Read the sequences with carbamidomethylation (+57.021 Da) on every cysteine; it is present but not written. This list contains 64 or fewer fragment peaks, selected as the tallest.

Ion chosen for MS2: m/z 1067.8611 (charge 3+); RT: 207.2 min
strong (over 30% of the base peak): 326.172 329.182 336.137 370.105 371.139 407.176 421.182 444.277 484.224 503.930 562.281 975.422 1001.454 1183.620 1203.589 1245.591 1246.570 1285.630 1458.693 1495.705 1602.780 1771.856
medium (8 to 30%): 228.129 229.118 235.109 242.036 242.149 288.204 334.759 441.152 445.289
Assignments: int PLD 326.17, b3 336.14, b4 407.18, y3 421.18, y8 1001.45, y10 1245.59, y15 1771.86
Sequences that fit:
1. GMFALLPLDTFSHGILENPFALMHQMDR - 60%
Neutral mass: 3200.561 Da

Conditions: Organism(s): Schistosoma mansoni. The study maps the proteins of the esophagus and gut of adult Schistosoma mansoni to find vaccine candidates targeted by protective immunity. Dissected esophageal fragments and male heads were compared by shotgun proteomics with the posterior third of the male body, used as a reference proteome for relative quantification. Sample details: material: male head; time: adult, 45 days after mouse infection; sex: male. Digestion of the proteins employed trypsin.